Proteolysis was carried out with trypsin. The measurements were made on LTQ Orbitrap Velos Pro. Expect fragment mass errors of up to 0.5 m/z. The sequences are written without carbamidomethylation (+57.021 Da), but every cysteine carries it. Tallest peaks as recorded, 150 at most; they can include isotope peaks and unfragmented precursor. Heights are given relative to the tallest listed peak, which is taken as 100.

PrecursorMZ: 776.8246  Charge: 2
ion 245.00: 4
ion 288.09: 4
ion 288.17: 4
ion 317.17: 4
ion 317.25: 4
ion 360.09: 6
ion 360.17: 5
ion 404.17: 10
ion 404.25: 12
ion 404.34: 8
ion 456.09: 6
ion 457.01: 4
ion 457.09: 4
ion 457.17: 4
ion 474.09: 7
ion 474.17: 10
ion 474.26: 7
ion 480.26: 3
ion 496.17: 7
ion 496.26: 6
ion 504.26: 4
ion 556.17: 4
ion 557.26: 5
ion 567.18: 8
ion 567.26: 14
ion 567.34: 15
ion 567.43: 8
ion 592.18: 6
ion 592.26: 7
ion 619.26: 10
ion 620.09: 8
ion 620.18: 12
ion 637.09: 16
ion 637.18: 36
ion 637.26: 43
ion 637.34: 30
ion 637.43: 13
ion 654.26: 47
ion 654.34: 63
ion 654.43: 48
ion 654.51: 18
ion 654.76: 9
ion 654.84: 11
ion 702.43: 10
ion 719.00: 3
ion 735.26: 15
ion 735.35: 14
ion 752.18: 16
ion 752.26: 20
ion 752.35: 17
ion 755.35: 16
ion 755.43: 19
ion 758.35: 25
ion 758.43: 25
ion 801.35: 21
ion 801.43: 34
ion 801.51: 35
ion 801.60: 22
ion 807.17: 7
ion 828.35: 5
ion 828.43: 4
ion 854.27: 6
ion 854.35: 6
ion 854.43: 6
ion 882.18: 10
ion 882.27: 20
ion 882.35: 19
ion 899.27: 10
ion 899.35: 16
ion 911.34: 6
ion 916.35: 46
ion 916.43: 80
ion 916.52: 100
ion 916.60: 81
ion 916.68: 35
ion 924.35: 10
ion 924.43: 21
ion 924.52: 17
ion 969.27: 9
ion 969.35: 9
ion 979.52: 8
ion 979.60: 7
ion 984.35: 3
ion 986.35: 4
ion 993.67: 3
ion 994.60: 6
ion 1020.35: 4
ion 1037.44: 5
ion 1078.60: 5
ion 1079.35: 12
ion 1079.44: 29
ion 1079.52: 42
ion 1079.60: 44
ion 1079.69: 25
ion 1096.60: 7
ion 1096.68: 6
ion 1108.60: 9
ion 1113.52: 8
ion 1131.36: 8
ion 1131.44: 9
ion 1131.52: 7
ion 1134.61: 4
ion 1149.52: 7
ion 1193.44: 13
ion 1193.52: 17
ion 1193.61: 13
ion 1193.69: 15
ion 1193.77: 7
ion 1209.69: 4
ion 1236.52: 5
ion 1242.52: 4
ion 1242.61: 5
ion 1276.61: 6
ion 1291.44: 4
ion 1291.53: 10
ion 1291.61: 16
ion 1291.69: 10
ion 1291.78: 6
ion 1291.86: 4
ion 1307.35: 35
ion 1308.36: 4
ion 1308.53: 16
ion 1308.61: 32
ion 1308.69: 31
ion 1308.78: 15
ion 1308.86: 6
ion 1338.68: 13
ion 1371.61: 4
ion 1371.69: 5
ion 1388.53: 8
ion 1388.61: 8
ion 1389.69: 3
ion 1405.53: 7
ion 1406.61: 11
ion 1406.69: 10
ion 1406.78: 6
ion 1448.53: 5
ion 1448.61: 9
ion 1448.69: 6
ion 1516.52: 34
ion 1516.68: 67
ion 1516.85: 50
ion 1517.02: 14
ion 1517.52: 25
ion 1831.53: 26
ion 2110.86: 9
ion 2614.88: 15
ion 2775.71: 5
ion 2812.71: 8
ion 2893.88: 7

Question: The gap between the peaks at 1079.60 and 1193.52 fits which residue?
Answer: The peaks are 113.92 apart, matching asparagine (N) with residue mass 114.04.

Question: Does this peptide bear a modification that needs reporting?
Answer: No modifications to list.

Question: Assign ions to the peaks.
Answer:
mz,ion
245.00,b2
317.17,y3
360.09,b3
404.25,y4
456.09,b4-H2O
474.17,b4
567.34,y5
619.26,b5-H2O
620.18,b5-NH3
637.26,b5
654.34,y6
654.84,y11++
735.26,b6-NH3
752.26,b6
801.51,y7
882.27,b7-NH3
899.35,b7
916.52,y8
969.35,b8-NH3
986.35,b8
1079.60,y9
1131.44,b9-H2O
1149.52,b9
1193.52,y10
1236.52,b10
1276.61,b11-NH3
1291.61,y11-NH3
1308.61,y11
1388.53,b12-H2O
1406.61,b12

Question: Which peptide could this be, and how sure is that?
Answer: DEDNYDFSYSGLK
Probability: 99%